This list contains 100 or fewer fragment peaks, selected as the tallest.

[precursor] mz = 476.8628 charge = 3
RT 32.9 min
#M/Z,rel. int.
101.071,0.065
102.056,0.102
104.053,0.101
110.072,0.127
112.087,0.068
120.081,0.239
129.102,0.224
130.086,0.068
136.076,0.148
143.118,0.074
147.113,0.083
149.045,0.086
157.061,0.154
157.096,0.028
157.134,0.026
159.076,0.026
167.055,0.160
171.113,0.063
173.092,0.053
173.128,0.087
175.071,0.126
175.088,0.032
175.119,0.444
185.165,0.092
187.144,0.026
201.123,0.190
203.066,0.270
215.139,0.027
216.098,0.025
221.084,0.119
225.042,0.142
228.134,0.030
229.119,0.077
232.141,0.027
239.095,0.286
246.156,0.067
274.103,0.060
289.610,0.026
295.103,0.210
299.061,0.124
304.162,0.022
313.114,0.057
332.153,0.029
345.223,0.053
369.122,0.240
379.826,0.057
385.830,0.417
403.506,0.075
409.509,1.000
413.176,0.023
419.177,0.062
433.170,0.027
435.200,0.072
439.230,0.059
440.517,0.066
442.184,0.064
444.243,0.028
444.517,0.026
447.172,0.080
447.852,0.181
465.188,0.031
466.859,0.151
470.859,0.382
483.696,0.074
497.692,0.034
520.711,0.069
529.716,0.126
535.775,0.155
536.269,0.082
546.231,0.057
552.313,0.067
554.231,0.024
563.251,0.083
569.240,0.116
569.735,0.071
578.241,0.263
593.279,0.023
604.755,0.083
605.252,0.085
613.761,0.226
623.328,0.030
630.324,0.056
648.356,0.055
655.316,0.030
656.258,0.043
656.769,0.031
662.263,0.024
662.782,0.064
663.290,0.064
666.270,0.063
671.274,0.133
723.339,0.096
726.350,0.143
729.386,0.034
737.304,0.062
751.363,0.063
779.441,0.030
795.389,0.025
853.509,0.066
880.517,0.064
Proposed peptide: SDAPSAAVQEMER with a calcium ion in place of two protons (+37.947 Da); the site is not settled
Match confidence: fairly high
From protein: Small ribosomal subunit protein bS6 (rpsF, A1B0F8); Precursor neutral mass: 1427.567 Da
Matched peaks:
  101.07 imm Q
  102.06 imm E
  104.05 imm M
  112.09 imm R-NH3
  175.07 a2
  175.12 y1
  203.07 b2
  274.10 b3
  304.16 y2
  385.83 y10^3
  409.51 y11^3
  435.20 y3
  447.85 y12^3
  470.86 precursor-H2O^3
  520.71 y9-H2O^2
  529.72 y9^2
  569.24 y10-H2O^2
  578.24 y10^2
  604.76 y11-H2O^2
  605.25 y11-NH3^2
  613.76 y11^2
  662.26 y12-H2O^2
  671.27 y12^2

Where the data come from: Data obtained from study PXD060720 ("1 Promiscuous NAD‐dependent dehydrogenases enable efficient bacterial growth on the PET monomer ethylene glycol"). The sample was prepared from Paracoccus denitrificans SD1. Conditions of this sample: material: cells. Digestion: trypsin. Run on Orbitrap Exploris 480, fragmented with HCD.